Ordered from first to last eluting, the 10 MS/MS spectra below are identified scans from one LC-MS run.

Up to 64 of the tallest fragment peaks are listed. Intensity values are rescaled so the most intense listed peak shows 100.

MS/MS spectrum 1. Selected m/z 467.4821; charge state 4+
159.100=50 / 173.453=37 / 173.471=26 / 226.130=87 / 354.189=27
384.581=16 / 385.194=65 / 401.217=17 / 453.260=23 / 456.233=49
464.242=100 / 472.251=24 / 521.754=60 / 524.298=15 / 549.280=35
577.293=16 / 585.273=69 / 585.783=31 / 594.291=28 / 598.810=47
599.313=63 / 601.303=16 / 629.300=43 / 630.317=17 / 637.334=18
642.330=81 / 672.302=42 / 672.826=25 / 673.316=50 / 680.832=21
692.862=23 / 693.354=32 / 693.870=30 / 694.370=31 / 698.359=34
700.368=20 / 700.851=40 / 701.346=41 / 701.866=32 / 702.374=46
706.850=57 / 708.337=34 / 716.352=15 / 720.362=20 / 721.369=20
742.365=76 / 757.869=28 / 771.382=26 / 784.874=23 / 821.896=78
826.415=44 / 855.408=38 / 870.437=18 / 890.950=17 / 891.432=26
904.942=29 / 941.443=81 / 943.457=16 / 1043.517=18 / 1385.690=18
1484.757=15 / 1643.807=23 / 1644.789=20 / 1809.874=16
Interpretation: AHQVASSQDRVSEAEPR, probability 99%
Assigned peaks:
mz,ion
159.100,z1
226.130,c2
354.189,c3
385.194,z3
401.217,y3
453.260,c4
456.233,z4
464.242,z8²⁺
472.251,y4
521.754,z9²⁺
524.298,c5
549.280,c10²⁺
585.273,z5
585.783,z10²⁺
598.810,c11²⁺
599.313,c11²⁺+i
629.300,z11²⁺
642.330,c12²⁺
672.302,z6
672.826,z12²⁺
673.316,z6+H
698.359,c7
706.850,c13²⁺
708.337,z13²⁺
742.365,c14²⁺
757.869,z14²⁺
771.382,z7
821.896,z15²⁺
826.415,c8
855.408,c16²⁺
941.443,c9
1043.517,z9+H
1643.807,z15+H

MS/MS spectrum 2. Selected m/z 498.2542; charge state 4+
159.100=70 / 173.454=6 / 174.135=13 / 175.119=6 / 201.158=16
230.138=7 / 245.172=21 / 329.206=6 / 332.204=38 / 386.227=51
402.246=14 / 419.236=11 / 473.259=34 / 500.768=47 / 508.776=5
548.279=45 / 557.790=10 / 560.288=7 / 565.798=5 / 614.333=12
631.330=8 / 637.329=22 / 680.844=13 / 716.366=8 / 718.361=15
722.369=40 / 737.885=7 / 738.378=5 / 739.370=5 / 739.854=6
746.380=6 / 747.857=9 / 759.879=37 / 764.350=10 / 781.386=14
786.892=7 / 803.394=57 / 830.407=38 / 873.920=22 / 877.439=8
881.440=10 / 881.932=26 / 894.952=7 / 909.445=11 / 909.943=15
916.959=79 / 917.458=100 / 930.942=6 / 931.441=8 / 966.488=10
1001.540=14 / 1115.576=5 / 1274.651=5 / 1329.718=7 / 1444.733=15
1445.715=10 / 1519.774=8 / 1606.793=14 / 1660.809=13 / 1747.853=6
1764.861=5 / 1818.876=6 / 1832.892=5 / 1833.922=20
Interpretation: RASSEDTLNKPGSASSGVAR, probability 99%
Assigned peaks:
mz,ion
159.100,z1
174.135,c1
175.119,y1
230.138,z2
245.172,c2
329.206,z3
332.204,c3
386.227,z4
402.246,y4
419.236,c4
473.259,z5
500.768,z11²⁺
548.279,c5
557.790,z12²⁺
560.288,z6
614.333,z13²⁺
631.330,z7
637.329,c12²⁺
680.844,c13²⁺
716.366,c14²⁺
718.361,z8
722.369,z15²⁺
759.879,c15²⁺
764.350,c7
786.892,z16²⁺
803.394,c16²⁺
830.407,z17²⁺
873.920,z18²⁺
877.439,c8
881.440,c18²⁺
909.445,z19²⁺
909.943,z19²⁺+i
916.959,c19²⁺
917.458,c19²⁺+i
1001.540,z11+H
1115.576,z12+H
1329.718,z14+H
1444.733,z15+H
1660.809,z17+H
1747.853,z18+H
1818.876,z19+H

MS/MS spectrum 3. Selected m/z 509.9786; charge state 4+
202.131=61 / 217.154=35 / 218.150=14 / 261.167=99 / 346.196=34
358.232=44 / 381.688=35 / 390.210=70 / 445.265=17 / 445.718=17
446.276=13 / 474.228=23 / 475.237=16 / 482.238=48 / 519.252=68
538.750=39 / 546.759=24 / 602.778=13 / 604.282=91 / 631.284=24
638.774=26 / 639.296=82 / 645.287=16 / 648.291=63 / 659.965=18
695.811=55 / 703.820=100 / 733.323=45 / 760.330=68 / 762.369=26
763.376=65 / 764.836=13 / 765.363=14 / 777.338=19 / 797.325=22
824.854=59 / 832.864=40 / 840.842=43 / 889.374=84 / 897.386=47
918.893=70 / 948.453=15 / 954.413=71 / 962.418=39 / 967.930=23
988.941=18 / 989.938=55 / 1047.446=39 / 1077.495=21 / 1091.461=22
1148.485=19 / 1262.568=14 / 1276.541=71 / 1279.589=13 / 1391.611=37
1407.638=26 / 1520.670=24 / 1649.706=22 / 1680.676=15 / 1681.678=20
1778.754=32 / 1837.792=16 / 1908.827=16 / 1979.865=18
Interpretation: SREEEEGQEGQDAMSRAK, probability 99%
Assigned peaks:
mz,ion
202.131,z2
218.150,y2
261.167,c2
358.232,z3
381.688,z7²⁺
390.210,c3
445.265,z4
445.718,z8²⁺
474.228,z9²⁺
519.252,c4
538.750,z10²⁺
602.778,z11²⁺
631.284,z12²⁺
638.774,c11²⁺
645.287,z17³⁺
648.291,c5
695.811,z13²⁺
760.330,z14²⁺
762.369,z7
763.376,z7+H
777.338,c6
797.325,c14²⁺
824.854,z15²⁺
840.842,c15²⁺
889.374,z16²⁺
918.893,c16²⁺
948.453,z9+H
954.413,c17²⁺
962.418,c8
1077.495,z10+H
1091.461,c9
1148.485,c10
1276.541,c11
1520.670,z14+H
1649.706,z15+H
1680.676,c15
1681.678,c15+i
1778.754,z16+H

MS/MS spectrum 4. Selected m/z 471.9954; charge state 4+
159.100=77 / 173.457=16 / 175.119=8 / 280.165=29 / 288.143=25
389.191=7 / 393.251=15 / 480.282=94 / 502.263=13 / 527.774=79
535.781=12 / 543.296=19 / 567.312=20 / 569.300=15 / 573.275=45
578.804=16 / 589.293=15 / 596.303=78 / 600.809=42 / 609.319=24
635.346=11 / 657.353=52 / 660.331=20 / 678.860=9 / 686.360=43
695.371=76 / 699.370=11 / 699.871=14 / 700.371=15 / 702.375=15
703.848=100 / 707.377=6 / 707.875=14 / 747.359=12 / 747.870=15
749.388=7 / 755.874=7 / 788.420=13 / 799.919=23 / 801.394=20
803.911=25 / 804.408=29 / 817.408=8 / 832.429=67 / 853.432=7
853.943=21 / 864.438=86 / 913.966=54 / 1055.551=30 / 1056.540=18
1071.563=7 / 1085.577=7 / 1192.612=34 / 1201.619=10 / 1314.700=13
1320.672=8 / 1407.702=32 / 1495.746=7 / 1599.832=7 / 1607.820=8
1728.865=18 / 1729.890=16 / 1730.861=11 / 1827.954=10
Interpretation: YVLSSQHRPDISPTER, probability 99%
Assigned peaks:
mz,ion
159.100,z1
175.119,y1
280.165,c2
288.143,z2
389.191,z3
393.251,c3
480.282,c4
502.263,y4
527.774,z9²⁺
543.296,c9²⁺
567.312,c5
569.300,z15³⁺
573.275,z5
589.293,y5
596.303,z10²⁺
600.809,c10²⁺
657.353,c11²⁺
660.331,z11²⁺
686.360,z6
695.371,c6
702.375,y6
703.848,z12²⁺
747.359,z13²⁺
749.388,c13²⁺
799.919,c14²⁺
801.394,z7
803.911,z14²⁺
804.408,z14²⁺+i
817.408,y7
832.429,c7
853.432,z15²⁺
864.438,c15²⁺
1055.551,z9+H
1085.577,c9
1192.612,z10+H
1320.672,z11+H
1407.702,z12+H
1607.820,z14+H

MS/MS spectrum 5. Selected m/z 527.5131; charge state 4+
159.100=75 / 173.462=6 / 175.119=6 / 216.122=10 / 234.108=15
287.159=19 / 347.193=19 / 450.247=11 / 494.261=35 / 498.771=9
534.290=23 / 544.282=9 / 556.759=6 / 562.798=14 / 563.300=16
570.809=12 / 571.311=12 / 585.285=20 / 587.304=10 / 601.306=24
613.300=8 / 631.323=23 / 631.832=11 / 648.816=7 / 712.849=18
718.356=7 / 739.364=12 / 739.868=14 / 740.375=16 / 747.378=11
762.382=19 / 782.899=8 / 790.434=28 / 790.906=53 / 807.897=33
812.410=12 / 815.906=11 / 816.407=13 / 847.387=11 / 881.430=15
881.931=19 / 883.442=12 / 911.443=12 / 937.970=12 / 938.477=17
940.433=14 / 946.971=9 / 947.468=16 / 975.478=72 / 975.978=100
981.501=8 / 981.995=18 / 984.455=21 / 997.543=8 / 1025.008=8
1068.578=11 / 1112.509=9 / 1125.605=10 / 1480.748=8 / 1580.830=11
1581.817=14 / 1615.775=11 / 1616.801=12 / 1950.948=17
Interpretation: ESLFHSEHGALAQVGSPGAGR, probability 99%
Assigned peaks:
mz,ion
159.100,z1
175.119,y1
216.122,z2
234.108,c2
287.159,z3
347.193,c3
494.261,c4
498.771,z11²⁺
534.290,z12²⁺
544.282,y6
556.759,c10²⁺
562.798,z13²⁺
563.300,z13²⁺+i
585.285,z7
601.306,y7
613.300,c11²⁺
631.323,c5
648.816,c12²⁺
712.849,c13²⁺
718.356,c6
739.364,z16²⁺
739.868,z16²⁺+i
740.375,z16²⁺+2i
762.382,c14²⁺
807.897,z17²⁺
812.410,z9
847.387,c7
881.430,z18²⁺
881.931,z18²⁺+i
883.442,z10
911.443,c18²⁺
937.970,z19²⁺
938.477,z19²⁺+i
946.971,c19²⁺
947.468,c19²⁺+i
975.478,c20²⁺
975.978,c20²⁺+i
981.501,z20²⁺
984.455,c8
997.543,z11+H
1068.578,z12+H
1112.509,c10
1125.605,z13+H

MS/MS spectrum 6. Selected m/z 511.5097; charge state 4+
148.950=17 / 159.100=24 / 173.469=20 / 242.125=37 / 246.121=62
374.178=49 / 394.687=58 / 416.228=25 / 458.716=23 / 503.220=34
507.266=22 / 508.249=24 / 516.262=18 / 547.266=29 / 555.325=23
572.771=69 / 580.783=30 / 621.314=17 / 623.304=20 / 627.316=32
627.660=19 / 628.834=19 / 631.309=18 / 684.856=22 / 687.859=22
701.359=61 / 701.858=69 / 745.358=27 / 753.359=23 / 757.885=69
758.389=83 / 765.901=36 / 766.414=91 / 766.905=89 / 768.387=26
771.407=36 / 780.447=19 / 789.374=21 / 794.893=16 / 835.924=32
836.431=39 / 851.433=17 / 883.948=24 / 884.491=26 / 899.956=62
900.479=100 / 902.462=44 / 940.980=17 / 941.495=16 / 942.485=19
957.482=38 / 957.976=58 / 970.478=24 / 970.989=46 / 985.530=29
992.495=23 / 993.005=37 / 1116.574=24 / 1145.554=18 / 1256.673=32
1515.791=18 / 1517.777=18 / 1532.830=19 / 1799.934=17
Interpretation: SHTIVMLTEVQEREQDK, probability 99%
Assigned peaks:
mz,ion
242.125,c2
246.121,z2
374.178,z3
394.687,z6²⁺
458.716,z7²⁺
503.220,z4
508.249,z8²⁺
555.325,c5
572.771,z9²⁺
628.834,c11²⁺
745.358,z12²⁺
771.407,c13²⁺
789.374,z6+H
794.893,z13²⁺
835.924,c14²⁺
836.431,c14²⁺+i
851.433,z14²⁺
899.956,c15²⁺
957.482,c16²⁺
957.976,c16²⁺+i
970.478,z16²⁺
1256.673,c11

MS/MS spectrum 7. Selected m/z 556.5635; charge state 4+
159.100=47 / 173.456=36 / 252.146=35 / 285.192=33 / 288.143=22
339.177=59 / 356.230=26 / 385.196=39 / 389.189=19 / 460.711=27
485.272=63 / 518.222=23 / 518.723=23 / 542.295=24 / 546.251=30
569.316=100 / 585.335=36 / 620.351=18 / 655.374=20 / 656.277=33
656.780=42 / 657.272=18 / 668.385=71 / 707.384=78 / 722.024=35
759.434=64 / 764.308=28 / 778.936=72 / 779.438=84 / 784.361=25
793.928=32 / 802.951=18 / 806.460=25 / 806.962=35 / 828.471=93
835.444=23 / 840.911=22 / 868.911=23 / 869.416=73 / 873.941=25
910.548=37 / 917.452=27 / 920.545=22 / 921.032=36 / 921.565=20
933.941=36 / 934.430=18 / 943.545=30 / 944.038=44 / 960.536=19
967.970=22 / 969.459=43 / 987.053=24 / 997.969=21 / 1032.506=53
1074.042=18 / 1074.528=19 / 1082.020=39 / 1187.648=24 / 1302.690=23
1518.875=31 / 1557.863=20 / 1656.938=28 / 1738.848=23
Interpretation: HPSLPASRPQQQVLVLAEPR, probability 90%
Assigned peaks:
mz,ion
159.100,z1
252.146,c2
339.177,c3
385.196,z3
569.316,z5
585.335,y5
620.351,c6
668.385,z6
707.384,c7
759.434,z13²⁺
778.936,c14²⁺
779.438,c14²⁺+i
802.951,z14²⁺
828.471,c15²⁺
943.545,z17²⁺
944.038,z17²⁺+i
960.536,c9
987.053,z18²⁺
1518.875,z13+H

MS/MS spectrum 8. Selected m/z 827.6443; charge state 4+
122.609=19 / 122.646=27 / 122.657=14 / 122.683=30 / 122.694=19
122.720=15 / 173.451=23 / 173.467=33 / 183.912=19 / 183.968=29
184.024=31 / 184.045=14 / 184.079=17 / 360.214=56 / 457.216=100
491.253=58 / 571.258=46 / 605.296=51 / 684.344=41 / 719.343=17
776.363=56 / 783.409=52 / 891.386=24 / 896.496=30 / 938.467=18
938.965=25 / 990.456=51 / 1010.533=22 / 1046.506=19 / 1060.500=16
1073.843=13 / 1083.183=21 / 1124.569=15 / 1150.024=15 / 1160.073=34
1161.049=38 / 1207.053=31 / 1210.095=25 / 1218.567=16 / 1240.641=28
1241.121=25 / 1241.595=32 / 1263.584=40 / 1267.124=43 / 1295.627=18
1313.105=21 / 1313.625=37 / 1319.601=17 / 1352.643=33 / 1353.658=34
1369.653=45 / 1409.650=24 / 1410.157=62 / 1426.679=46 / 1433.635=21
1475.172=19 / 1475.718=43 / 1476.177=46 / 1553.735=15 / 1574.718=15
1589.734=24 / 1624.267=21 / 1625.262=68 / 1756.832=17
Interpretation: WRMNNGDVDLTNDRYSMVGGNLVINNPDK, probability 99%
Assigned peaks:
mz,ion
360.214,c2
457.216,z4
491.253,c3
571.258,z5
605.296,c4
684.344,z6
719.343,c5
776.363,c6
783.409,z7
891.386,c7
896.496,z8
938.467,z17²⁺
938.965,z17²⁺+i
990.456,c8
1010.533,z9
1124.569,z11
1150.024,c20²⁺
1160.073,z21²⁺
1207.053,c21²⁺
1218.567,c10
1263.584,c22²⁺
1267.124,z23²⁺
1295.627,z24²⁺
1313.105,c23²⁺
1319.601,c11
1352.643,z25²⁺
1369.653,c24²⁺
1409.650,z26²⁺
1410.157,z26²⁺+i
1426.679,c25²⁺
1433.635,c12
1475.172,z27²⁺
1589.734,c28²⁺

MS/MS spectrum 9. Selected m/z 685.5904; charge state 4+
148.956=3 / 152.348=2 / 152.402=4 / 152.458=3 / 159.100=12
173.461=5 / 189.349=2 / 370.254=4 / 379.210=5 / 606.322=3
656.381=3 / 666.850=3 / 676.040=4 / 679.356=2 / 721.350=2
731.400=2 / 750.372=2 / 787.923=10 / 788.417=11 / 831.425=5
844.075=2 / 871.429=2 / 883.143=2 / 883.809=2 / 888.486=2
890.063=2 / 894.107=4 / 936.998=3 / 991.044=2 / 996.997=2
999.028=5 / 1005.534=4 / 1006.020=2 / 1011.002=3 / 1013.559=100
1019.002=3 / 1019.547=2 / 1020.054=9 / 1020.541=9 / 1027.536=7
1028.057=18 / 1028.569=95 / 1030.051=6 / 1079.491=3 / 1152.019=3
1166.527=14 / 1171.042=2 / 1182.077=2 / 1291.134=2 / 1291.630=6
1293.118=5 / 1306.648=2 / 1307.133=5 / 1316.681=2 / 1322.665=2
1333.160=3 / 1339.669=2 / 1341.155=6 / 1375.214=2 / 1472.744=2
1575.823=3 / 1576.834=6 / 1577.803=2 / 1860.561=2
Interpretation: [Gln->pyro-Glu]-QHILNDM[Oxidation]NPSNLHLFISAYNSRR, probability 90%
Assigned peaks:
mz,ion
159.100,z1
379.210,c3
721.350,c6
750.372,z6
787.923,z13²⁺
831.425,z14²⁺
871.429,z22³⁺
936.998,z16²⁺
1079.491,c9
1166.527,c10
1291.630,c22²⁺
1306.648,z22²⁺

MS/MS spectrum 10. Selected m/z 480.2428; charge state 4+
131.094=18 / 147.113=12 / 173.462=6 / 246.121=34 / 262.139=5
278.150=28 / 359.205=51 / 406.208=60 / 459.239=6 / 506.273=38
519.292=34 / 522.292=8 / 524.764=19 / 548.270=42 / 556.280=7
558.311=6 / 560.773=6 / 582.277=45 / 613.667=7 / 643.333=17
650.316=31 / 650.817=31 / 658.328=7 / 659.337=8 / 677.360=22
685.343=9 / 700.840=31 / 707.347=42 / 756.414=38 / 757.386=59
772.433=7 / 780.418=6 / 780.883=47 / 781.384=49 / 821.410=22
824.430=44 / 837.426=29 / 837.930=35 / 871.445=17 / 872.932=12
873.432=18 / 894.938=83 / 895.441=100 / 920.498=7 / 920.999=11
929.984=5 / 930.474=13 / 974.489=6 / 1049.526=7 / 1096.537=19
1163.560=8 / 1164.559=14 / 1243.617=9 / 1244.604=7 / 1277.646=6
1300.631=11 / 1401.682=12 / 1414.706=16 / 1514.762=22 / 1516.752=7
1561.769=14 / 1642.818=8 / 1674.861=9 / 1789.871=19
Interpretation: YPQLTGFHSDLHFLDK, probability 99%
Assigned peaks:
mz,ion
131.094,z1
147.113,y1
246.121,z2
262.139,y2
278.150,c2
359.205,z3
406.208,c3
506.273,z4
519.292,c4
522.292,y4
524.764,c9²⁺
548.270,z9²⁺
582.277,c10²⁺
643.333,z5
650.316,z11²⁺
650.817,z11²⁺+i
677.360,c6
700.840,z12²⁺
707.347,c12²⁺
756.414,z6
757.386,z13²⁺
772.433,y6
780.883,c13²⁺
781.384,c13²⁺+i
821.410,z14²⁺
824.430,c7
837.426,c14²⁺
837.930,c14²⁺+i
871.445,z7
894.938,c15²⁺
895.441,c15²⁺+i
974.489,y8
1096.537,z9+H
1243.617,z10+H
1300.631,z11+H
1401.682,z12+H
1514.762,z13+H
1642.818,z14+H

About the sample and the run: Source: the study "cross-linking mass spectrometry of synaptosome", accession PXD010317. Organism(s): Mus musculus. Sample details: run type: fraction series; strain: C57BL/6; material: hippocampus; extract: synaptosome fraction; treatment: DSSO cross-linking; fraction: SCX fraction 19. Proteins were cut into peptides with trypsin. Which instrument and fragmentation? LTQ Orbitrap Elite and ETD.